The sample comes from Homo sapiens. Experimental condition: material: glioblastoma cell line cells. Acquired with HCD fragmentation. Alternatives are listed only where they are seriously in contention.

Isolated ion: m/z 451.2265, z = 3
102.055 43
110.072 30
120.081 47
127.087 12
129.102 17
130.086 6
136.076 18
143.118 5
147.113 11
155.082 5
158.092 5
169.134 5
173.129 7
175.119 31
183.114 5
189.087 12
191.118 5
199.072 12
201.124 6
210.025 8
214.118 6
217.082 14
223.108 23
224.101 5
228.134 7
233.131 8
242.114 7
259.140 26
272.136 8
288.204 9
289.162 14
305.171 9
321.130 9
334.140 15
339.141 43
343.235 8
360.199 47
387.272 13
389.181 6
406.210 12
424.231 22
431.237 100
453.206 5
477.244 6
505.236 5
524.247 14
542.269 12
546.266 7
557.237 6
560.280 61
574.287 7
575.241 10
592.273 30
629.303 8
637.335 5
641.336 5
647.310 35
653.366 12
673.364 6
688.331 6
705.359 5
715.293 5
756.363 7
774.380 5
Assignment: [+43.0058]-SKFADLSEAANR
ID confidence: almost certain, 99%
Other contenders: none
Modified residues: carbamylation on the N-terminus; Monoisotopic mass: 1350.6528 Da; Precursor mass error: +3.6 ppm; Explained intensity: 62%; Bond coverage: 10 of 11; Protein match: Vimentin (VIM, P08670); Protein positions: 293-304; Organism: Homo sapiens; Neutral mass: 1350.658 Da; Residues whose order the peaks leave open: S1-K2
Labelled peaks:
175.12: y1 +R
289.16: y2 +N
360.20: y3 +A
431.24: y4 +A
560.28: y5 +E
647.31: y6 +S
259.14: b2 +[+43.0058]-SK
406.21: b3 +F
477.24: b4 +A
592.27: b5 +D
705.36: b6 +L
158.09: y1-NH3
272.14: y2-NH3
542.27: y5-H2O
629.30: y6-H2O
242.11: b2-NH3
389.18: b3-NH3
575.24: b5-NH3
688.33: b6-NH3
774.38: b7-H2O
173.13: int(LS-CO)
183.11: int(LS-H2O)
189.09: int(SE-CO)
199.07: int(SE-H2O)
201.12: int(LS)
217.08: int(SE)
334.14: int(FAD)
102.06: Imm-E
120.08: Imm-F